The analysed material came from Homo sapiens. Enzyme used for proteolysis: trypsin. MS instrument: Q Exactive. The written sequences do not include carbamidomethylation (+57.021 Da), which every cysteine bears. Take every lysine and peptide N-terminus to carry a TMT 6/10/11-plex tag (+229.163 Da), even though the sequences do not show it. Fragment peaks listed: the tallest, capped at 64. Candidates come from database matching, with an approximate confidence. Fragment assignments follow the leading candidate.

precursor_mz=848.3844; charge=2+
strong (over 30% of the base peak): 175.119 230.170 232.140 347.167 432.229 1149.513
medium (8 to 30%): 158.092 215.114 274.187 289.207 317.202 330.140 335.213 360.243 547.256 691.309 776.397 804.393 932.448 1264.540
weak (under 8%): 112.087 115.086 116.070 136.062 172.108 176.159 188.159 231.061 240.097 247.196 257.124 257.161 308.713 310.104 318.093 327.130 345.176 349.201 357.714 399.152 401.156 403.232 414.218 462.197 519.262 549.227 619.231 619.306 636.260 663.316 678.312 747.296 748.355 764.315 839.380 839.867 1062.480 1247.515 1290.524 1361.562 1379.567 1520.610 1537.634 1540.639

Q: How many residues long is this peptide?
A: The peptide is 14 residues long.

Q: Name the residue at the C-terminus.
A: Arginine (R).

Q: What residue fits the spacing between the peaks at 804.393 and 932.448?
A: The gap equals 128.055 and corresponds to glutamine (Q), which has a residue mass of 128.059.

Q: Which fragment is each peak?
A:
ion	m/z
y1 +R	175.119
y2 +G	232.140
y3 +D	347.167
y4 +D	462.197
y5 +S	549.227
y6 +S	636.260
y7 +Q	764.315
y10 +GIQ	1062.480
y11 +S	1149.513
y12 +D	1264.540
y13 +N[Deamidated]	1379.567
b1 +S	317.202
b2 +N[Deamidated]	432.229
b3 +D	547.256
b5 +SG	691.309
b6 +I	804.393
b7 +Q	932.448
y1-NH3	158.092
y2-NH3	215.114
y3-NH3	330.140
y6-NH3	619.231
y7-NH3	747.296
y12-NH3	1247.515
y13-H2O	1361.562
b2-H2O	414.218
a1	289.207
a3	519.262
a5	663.316
a6	776.397
prec-H2O 2+	839.380
prec-NH3 2+	839.867
int(N[Deamidated]D)	231.061
int(QQ)	257.124
int(N[Deamidated]DS)	318.093
imm R-NH3	112.087
cleaved tag	230.170

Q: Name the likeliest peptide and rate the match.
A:
1. SN[Deamidated]DSGIQQSSDDGR | 0.99

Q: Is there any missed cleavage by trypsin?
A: The peptide contains none.

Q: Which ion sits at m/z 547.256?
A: The peak at m/z 547.256 belongs to b3, i.e. the first 3 residues (SND), charge 1+.

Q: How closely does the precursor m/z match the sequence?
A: The theoretical value, m/z 848.3846, yields a relative error of -0.2 ppm.

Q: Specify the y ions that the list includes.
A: y1, y2, y3, y4, y5, y6, y7, y10, y11, y12 and y13.